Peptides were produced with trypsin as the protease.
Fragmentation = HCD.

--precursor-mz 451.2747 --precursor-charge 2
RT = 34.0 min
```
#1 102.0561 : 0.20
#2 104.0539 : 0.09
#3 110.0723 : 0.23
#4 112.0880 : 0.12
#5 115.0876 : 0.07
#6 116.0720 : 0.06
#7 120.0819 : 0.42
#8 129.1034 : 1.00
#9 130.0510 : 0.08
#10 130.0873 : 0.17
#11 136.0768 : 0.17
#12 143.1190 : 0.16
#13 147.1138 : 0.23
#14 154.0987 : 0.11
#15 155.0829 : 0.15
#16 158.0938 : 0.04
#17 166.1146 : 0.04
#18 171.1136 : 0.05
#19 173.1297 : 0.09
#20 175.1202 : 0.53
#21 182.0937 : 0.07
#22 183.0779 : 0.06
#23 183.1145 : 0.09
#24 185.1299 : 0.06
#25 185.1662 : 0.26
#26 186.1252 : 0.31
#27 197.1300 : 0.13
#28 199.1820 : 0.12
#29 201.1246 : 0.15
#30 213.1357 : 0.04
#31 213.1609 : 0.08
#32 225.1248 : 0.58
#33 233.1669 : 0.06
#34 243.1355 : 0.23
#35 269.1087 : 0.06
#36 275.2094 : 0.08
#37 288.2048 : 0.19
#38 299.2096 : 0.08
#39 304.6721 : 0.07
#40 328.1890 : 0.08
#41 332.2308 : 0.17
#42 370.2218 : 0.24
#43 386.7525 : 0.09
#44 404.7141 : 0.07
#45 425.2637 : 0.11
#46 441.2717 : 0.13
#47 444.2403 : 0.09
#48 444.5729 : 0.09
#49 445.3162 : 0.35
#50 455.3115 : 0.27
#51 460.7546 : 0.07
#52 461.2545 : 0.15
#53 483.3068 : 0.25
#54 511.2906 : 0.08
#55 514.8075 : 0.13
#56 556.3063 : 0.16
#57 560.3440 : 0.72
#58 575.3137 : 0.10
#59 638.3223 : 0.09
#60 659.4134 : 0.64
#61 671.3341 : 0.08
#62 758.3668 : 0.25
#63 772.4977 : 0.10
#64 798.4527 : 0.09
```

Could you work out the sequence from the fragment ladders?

The precursor at m/z 451.2747, charge 2+, has a neutral mass of 900.535 Da.

Reading the y ions from the C-terminus, with water plus a proton (19.018) as the start:
y1 147.1138: +128.0960 = K
y2 275.2094: +128.0956 = K
y3 332.2308: +57.0214 = G
y4 445.3162: +113.0854 = L/I
y5 560.3440: +115.0278 = D
y6 659.4134: +99.0694 = V
y7 772.4977: +113.0843 = L/I
MH+ - last y ion: 129.04 = a mass that would fit E

b series (read from the N-terminus; start 1.007, a proton):
b1 130.0510: +129.0437 = a mass that would fit E
b2 243.1355: +113.0845 = L/I

These singly charged ions give only part of the sequence: (129.0437 Da)LVDLGKK. Each L may be isoleucine.

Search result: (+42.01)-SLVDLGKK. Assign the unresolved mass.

Gap 129.0437 -> (+42.01)-S (129.043)
The whole peptide comes to 900.528 Da, against 900.535 measured.

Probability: 0.99
Annotation:
  102.0561 a1
  129.1034 y1-H2O
  130.0510 b1
  130.0873 y1-NH3
  147.1138 y1
  225.1248 b2-H2O
  243.1355 b2
  275.2094 y2
  299.2096 int LGK
  328.1890 int LVD
  332.2308 y3
  386.7525 y7 2+
  441.2717 int LVDL
  445.3162 y4
  560.3440 y5
  659.4134 y6
  772.4977 y7